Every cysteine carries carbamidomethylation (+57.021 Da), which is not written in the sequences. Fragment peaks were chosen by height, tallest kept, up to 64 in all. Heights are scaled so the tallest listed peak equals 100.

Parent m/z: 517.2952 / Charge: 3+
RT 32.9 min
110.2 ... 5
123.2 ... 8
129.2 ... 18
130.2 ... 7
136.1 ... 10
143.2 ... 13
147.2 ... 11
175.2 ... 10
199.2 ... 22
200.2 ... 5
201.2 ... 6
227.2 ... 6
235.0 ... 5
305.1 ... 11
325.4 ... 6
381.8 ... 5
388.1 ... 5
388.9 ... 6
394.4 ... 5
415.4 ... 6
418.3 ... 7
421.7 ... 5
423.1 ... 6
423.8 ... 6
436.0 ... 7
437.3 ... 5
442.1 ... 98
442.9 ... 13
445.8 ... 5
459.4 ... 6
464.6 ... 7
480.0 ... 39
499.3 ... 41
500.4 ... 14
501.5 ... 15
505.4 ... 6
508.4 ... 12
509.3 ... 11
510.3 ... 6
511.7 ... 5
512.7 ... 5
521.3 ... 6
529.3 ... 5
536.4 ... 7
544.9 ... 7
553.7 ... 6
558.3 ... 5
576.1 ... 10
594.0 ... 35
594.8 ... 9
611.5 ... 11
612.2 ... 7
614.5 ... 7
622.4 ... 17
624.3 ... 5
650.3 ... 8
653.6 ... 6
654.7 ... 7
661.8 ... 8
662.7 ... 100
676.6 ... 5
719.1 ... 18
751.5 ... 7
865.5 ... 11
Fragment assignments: y12(2+) = 662.7, y12(3+) = 442.1, y13(3+) = 480.0, y11(2+) = 594.0, a2 = 199.2, y1-H2O = 129.2, y13(2+) = 719.1, y1 = 147.2, y3 = 305.1, y5 = 521.3, b2 = 227.2, y10(2+) = 529.3
Rank 1: ILHERLPGISESAK
Confidence in the match: 99%
Modified residues: none
Theoretical neutral mass: 1548.8624 Da
Precursor mass error: +0.9 ppm
Cleavages seen: 7 of 13
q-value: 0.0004
Neutral mass: 1548.864 Da

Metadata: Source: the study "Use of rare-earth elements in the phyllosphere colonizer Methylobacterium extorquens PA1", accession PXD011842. Species of origin: Methylorubrum extorquens PA1. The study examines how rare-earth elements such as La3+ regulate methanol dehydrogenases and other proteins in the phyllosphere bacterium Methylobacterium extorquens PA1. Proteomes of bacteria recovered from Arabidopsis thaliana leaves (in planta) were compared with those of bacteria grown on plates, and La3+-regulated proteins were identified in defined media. Recorded for this sample: strain: PA1; material: bacterial cells; setting: in planta (Arabidopsis thaliana phyllosphere). enzyme=trypsin. Spectra were recorded on Orbitrap Fusion using HCD fragmentation. Expect fragment mass errors of up to 0.5 m/z.